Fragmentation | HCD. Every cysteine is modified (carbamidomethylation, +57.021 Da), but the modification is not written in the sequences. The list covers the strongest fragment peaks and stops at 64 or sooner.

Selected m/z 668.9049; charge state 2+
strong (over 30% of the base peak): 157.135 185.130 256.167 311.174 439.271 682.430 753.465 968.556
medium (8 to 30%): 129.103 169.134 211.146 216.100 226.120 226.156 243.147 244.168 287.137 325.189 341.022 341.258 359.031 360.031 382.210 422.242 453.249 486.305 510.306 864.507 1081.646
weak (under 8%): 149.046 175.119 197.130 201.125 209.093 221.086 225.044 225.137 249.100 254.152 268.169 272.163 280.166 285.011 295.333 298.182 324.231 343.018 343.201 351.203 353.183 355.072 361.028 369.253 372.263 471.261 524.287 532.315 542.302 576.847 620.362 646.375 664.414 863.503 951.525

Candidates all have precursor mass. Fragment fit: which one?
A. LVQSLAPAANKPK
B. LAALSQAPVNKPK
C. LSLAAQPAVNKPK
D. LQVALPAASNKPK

Final answer: B, LAALSQAPVNKPK.

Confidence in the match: almost certain
Peak annotations:
ion	m/z
y_1-18	129.103
a_2	157.135
internal PV-28	169.134
b_2	185.130
internal PV	197.130
internal LS	201.125
internal SQ	216.100
y_2-18	226.156
internal NK	243.147
y_2	244.168
internal ALS-18	254.152
b_3	256.167
internal APV	268.169
internal ALS	272.163
internal SQA	287.137
internal PVN	311.174
a_4	341.258
internal AALS	343.201
b_4	369.253
y_3	372.263
internal APVN	382.210
internal PVNK	439.271
y_4	486.305
y_11^2	576.847
y_6	682.430
y_7	753.465
y_8-17	864.507
y_9-17	951.525
y_9	968.556
y_10	1081.646